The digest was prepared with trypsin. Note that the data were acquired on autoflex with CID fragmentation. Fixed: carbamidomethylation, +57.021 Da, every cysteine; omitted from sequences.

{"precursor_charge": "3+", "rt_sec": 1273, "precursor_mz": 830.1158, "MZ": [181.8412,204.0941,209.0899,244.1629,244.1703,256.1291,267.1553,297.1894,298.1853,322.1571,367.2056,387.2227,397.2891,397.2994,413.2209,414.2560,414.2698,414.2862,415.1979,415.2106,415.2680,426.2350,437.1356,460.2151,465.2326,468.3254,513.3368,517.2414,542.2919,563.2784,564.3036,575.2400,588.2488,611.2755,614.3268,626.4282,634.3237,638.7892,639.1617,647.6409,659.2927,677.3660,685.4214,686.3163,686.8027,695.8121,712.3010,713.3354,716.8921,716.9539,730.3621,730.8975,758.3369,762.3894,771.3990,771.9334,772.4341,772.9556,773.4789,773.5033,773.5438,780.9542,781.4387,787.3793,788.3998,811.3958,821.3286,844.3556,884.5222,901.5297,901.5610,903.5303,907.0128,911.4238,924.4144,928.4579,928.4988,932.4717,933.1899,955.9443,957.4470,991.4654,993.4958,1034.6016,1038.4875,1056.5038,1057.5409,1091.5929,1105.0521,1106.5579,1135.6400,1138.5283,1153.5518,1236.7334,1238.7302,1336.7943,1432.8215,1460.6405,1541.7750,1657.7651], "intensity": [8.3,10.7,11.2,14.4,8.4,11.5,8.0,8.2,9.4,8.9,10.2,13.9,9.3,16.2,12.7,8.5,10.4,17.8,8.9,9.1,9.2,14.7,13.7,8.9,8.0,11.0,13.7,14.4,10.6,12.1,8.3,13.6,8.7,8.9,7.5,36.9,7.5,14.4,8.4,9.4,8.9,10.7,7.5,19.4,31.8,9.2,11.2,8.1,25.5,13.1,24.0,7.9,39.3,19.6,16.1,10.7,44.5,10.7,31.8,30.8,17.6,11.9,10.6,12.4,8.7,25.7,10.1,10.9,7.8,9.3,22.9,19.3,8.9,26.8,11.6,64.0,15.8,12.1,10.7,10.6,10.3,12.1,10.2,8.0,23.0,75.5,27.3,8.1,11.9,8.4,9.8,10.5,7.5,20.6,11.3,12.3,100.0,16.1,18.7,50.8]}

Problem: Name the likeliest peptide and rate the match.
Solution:
#1 FFYSNVAVQPVTSFQFLVAVPK [firm]

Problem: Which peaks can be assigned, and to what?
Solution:
| m/z | ion |
|---|---|
| 244.16 | y2 |
| 414.27 | y4 |
| 426.24 | int QPVT |
| 513.34 | y5 |
| 626.43 | y6 |
| 659.29 | b5 |
| 758.34 | b6 |
| 771.93 | y14-H2O^2 |
| 772.43 | y14-NH3^2 |
| 773.50 | y7 |
| 780.95 | y14^2 |
| 884.52 | y8-NH3 |
| 901.56 | y8 |
| 907.01 | y17-NH3^2 |
| 911.42 | b8-NH3 |
| 928.46 | b8 |
| 1038.49 | b9-H2O |
| 1056.50 | b9 |
| 1135.64 | y10 |
| 1153.55 | b10 |
| 1432.82 | y13 |

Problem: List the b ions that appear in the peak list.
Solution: b5, b6, b8, b9 and b10.

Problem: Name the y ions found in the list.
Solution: y2, y4, y5, y6, y7, y8, y10, y13 and y14.